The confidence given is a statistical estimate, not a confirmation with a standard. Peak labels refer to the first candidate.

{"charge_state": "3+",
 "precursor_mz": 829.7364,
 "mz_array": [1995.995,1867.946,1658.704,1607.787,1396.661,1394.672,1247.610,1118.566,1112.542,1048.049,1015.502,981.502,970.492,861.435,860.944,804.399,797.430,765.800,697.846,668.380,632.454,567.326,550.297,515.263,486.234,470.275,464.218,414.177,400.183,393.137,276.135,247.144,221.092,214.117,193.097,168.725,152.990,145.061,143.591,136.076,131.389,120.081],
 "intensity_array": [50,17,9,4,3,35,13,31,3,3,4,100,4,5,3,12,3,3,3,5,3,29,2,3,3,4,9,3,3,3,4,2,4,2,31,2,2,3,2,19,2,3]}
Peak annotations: y4 (470.275), y5 (567.326), y6 (668.380), y7 (797.430), y9 (981.502), y10 (1118.566), y11 (1247.610), y12 (1394.672), y12(2+) (697.846), y14 (1607.787), y14(2+) (804.399), y15(2+) (860.944), y16 (1867.946), y18 (1995.995), y19(2+) (1048.049), b2 (221.092), b4 (393.137), y5-NH3 (550.297), a2 (193.097), internal VF (247.144), internal GAF (276.135), internal FEH (414.177), immonium F (120.081), immonium Y (136.076)
Peptide candidates: {"GYDGVGAFLNVFEHPSETPPPTR": "99%"}
Mods: none | Molecular formula: C113H163N29O35 | Calculated monoisotopic mass: 2486.1866 Da | Error: +0.3 ppm | Matched intensity: 85% | Source protein: U1 small nuclear ribonucleoprotein 70 kDa (LOC113508865, A0A7E5X5P6) | Residues: 36-58 | Species: Trichoplusia ni | Order not shown by the fragments: G1-Y2, D3-G4, G6-A7, N10-V11, P15-S16, P20-R23

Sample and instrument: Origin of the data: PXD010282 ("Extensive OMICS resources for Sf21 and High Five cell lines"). Organisms in this study: Spodoptera frugiperda and Trichoplusia ni. Experimental condition: strain: High Five; material: cells; extract: tryptic peptides, high pH reversed-phase prefractionated; method: MaxQuant Andromeda peak list, HCD FTMS. Protein digestion was performed with trypsin. Fragment peaks have been charge-reduced to 1+ wherever their charge could be determined.